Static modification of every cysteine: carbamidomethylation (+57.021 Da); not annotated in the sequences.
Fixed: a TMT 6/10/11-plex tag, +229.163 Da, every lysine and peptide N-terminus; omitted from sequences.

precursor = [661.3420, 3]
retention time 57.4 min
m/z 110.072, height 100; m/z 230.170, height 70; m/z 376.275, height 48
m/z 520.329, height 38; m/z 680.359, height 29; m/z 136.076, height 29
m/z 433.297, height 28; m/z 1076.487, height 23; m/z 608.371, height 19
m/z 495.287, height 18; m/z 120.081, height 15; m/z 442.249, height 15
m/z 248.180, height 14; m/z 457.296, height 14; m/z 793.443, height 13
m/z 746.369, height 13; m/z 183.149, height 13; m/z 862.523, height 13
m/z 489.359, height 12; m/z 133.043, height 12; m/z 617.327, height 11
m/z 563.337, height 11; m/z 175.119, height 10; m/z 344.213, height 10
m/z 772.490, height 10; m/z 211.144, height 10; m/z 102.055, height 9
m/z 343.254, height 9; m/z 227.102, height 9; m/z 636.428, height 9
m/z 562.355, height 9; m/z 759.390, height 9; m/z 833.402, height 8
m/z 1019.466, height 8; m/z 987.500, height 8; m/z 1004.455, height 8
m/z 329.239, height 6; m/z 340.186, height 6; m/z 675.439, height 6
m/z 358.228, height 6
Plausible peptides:
  NLCESADGILCSGK (99%)
Modified residues: only the fixed ones
Elemental formula: C76[13C]8H142N20[15N]2O28S2
Calculated monoisotopic mass: 1981.0014 Da
Mass error: +1.4 ppm
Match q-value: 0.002
Protein's organism: Homo sapiens
Neutral mass: 1981.004 Da
Stretches of unproven order: A6-D7
Fragment annotation: 102.055 (imm. E), 133.043 (imm. C(cam)), 230.170 (whole tag), 344.213 (b1), 376.275 (y1), 433.297 (y2), 457.296 (b2), 520.329 (y3), 617.327 (b3), 680.359 (y4), 746.369 (b4), 793.443 (y5), 833.402 (b5), 1019.466 (b7), 1076.487 (b8)

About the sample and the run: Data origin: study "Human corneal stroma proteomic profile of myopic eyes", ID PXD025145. Sample origin: Homo sapiens. Cross-sectional case-control study comparing the corneal stroma proteome of eyes with low versus high myopia, using lenticules removed during small incision lenticule extraction surgery. Nine eyes per group were pooled into three mixtures per group, labelled with TMT and analysed together in one multiplex split into fractions; key proteins were validated by PRM. Sample conditions: run type: fraction series; material: corneal stroma tissue (surgical lenticule); clinical group: myopia; tmt channels: low myopia (3 pools) and high myopia (3 pools); fraction: fraction 8. Proteins were proteolysed with trypsin. Recorded with HCD fragmentation (instrument: Q Exactive).